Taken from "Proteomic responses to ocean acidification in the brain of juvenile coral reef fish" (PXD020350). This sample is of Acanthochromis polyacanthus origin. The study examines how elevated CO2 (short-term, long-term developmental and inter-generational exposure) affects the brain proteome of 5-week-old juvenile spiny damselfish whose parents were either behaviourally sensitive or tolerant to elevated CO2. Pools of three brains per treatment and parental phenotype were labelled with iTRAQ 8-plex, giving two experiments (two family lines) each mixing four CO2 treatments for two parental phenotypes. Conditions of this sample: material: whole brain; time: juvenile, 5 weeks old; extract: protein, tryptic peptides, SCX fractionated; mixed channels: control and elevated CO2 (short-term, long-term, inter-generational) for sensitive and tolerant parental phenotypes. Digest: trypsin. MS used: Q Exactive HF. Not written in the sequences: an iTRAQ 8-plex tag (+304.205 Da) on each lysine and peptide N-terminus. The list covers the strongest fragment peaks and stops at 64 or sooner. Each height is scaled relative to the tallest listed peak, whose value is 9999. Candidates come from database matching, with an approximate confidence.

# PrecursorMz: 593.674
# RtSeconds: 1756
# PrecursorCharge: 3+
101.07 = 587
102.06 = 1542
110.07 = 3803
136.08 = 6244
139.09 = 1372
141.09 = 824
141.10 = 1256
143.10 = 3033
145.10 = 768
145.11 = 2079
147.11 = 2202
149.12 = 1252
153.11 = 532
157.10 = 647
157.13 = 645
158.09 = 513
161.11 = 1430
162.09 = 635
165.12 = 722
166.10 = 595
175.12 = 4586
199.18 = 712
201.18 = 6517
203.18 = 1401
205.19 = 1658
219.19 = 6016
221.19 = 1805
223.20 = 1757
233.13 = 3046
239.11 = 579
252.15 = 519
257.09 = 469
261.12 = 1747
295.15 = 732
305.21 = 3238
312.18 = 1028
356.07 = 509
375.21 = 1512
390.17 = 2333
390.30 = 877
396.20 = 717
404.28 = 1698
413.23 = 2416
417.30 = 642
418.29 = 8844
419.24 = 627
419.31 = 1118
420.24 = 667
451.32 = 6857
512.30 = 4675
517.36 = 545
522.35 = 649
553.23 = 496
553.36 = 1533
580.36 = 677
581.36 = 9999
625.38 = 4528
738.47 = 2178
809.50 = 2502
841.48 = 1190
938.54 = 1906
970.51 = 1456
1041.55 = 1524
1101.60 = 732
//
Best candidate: IYPYEALIVTHR, probability 99%
PTMs: only the fixed ones; Share of listed intensity explained: 58%; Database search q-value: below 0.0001; From protein: Dematin actin binding protein (A0A3Q1EQI1)
Fragment annotation: 581.36 = b2, 418.29 = b1, 136.08 = Y immonium, 512.30 = y4, 175.12 = y1, 625.38 = y5, 110.07 = H immonium, 305.21 = cleaved tag, 233.13 = int YP-CO, 809.50 = y7, 413.23 = y3, 390.17 = int PYE, 738.47 = y6, 938.54 = y8, 261.12 = int YP, 102.06 = E immonium, 553.36 = a2, 1041.55 = b6, 970.51 = b5, 841.48 = b4, 312.18 = y2, 390.30 = a1, 295.15 = y2-NH3, 1101.60 = y9, 396.20 = y3-NH3, 239.11 = int TH, 158.09 = y1-NH3, 553.23 = int YPYE